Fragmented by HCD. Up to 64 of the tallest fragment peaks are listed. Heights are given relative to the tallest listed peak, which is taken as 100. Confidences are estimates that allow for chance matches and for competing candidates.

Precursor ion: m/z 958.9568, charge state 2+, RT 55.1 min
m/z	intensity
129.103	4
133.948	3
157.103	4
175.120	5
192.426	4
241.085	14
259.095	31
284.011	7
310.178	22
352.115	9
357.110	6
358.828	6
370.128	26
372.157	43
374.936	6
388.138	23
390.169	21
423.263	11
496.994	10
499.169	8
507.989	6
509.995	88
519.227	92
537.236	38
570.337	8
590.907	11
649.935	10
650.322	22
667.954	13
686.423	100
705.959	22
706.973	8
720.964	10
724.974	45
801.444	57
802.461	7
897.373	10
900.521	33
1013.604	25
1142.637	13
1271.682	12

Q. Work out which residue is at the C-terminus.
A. Arginine, i.e. R.

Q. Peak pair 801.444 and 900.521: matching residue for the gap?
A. The gap is 99.077, which matches valine (V), residue mass 99.068.

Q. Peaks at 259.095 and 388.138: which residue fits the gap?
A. The gap amounts to 129.043; the matching residue is glutamate (E) at residue mass 129.043.

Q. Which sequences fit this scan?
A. EEEEEEELVDPLTTVR
Confidence: 99%

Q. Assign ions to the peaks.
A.
175.120  y1
686.423  y6
801.444  y7
900.521  y8
1013.604  y9
1142.637  y10
1271.682  y11
259.095  b2
388.138  b3
241.085  b2-H2O
370.128  b3-H2O
499.169  b4-H2O